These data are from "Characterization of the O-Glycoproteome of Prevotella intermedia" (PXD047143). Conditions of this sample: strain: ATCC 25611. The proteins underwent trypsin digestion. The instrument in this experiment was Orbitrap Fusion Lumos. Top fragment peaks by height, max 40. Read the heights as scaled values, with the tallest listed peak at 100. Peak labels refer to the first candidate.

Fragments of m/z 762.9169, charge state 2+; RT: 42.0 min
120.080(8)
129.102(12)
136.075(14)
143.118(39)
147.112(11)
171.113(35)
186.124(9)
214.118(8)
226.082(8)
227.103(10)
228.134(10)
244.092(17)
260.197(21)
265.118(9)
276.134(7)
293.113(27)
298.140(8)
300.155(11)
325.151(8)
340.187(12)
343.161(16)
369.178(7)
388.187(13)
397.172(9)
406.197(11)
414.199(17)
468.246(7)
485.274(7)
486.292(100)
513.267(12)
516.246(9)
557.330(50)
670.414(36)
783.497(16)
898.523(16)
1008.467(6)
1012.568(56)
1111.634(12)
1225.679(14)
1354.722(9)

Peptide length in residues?
Number of residues: 14.

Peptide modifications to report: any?
No reportable modification.

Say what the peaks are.
129.102 y1-H2O | 143.118 a2 | 147.112 y1 | 171.113 b2 | 186.124 int NV-CO | 214.118 int NV | 226.082 int EN-H2O | 227.103 int PE | 244.092 int EN | 260.197 y2 | 298.140 int APE | 300.155 b3 | 325.151 int VEN-H2O | 340.187 int PEL | 343.161 int VEN | 397.172 b4-NH3 | 414.199 b4 | 485.274 a5 | 486.292 y4 | 513.267 b5 | 557.330 y5 | 670.414 y6 | 783.497 y7 | 898.523 y8 | 1012.568 y9 | 1111.634 y10 | 1225.679 y11 | 1354.722 y12

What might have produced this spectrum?
AVENVNDIIAPELK
Est. probability: 0.99
Next best: none

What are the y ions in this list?
y1, y2, y4, y5, y6, y7, y8, y9, y10, y11 and y12.

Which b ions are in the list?
b2, b3, b4 and b5.

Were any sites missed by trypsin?
No, none.